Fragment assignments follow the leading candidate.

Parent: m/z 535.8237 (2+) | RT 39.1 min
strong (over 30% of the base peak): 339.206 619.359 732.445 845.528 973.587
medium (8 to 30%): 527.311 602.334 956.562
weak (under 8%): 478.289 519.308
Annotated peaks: 619.36 [y5+] | 732.45 [y6+] | 845.53 [y7+] | 973.59 [y8+] | 339.21 [b3+] | 602.33 [y5-NH3+] | 956.56 [y8-NH3+] | 478.29 [y8-H2O++] | 527.31 [parent-NH3++]
Hits: {"PQIIPSIFR": "very high, 99%"}
Modifications: none
Theoretical neutral mass: 1069.6284 Da
Precursor error: +4.1 ppm
Observed mass: 1069.633 Da
Order not shown by the fragments: P5-R9

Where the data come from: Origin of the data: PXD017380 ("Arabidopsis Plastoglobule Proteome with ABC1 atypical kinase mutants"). Source organism: Arabidopsis thaliana. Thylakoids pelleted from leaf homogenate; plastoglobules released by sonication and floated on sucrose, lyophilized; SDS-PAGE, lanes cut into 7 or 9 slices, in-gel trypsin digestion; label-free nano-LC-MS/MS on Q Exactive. Proteins were proteolysed with trypsin. Data were collected on Q Exactive.